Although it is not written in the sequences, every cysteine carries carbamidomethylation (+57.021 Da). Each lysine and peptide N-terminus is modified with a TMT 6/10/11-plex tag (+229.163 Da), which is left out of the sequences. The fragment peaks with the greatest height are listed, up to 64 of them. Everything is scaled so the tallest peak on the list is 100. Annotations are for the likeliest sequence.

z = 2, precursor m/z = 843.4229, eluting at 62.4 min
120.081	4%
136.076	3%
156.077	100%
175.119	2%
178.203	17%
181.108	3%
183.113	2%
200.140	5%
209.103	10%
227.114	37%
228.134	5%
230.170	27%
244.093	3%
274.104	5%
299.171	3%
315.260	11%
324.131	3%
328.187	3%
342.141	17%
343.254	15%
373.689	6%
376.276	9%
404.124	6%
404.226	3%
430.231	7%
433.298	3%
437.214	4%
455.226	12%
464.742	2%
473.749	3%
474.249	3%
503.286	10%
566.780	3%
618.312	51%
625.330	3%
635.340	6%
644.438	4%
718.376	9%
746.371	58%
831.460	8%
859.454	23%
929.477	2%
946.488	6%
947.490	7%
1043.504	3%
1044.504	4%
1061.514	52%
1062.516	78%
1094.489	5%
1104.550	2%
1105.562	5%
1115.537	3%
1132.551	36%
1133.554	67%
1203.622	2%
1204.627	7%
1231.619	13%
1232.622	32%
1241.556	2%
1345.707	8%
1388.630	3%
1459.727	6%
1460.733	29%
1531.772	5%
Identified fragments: 156.077 [y1 +H]; 227.114 [y2 +A]; 342.141 [y3 +D]; 455.226 [y4 +L]; 625.330 [y6 +AV]; 343.254 [b1 +I]; 503.286 [b2 +C]; 618.312 [b3 +D]; 746.371 [b4 +Q]; 859.454 [b5 +I]; 946.488 [b6 +S]; 1061.514 [b7 +D]; 1132.551 [b8 +A]; 1231.619 [b9 +V]; 1459.727 [b11 +LD]; 209.103 [y2-H2O]; 324.131 [y3-H2O]; 437.214 [y4-H2O]; 1043.504 [b7-H2O]; 315.260 [a1]; 718.376 [a4]; 831.460 [a5]; 1104.550 [a8]; 1203.622 [a9]; 244.093 [DQ internal]; 274.104 [SDA internal]; 328.187 [VLD internal]; 404.124 [CDQ internal]; 230.170 [cleaved tag]; 947.490 [b6 13C]
Peptide call: ICDQISDAVLDAH (prob. 0.99)
Chemical formula: C68[13C]4H117N18[15N]O25S
Calculated mass: 1684.8293 Da
Precursor mass error: +1.1 ppm
Bonds covered: 12 of 12

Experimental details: This one is from Mus musculus. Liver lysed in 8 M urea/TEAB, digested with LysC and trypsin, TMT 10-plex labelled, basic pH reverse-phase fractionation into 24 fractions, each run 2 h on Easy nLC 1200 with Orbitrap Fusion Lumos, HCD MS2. Experimental condition: run type: fraction series; material: liver; genotype: Hlcs floxed; time: 24 h fasted; tmt mix: eGFP-injected control and iCre-injected Hlcs liver knockout; fraction: 19. Enzyme used for proteolysis: trypsin. Which instrument and fragmentation? Orbitrap Fusion Lumos and HCD.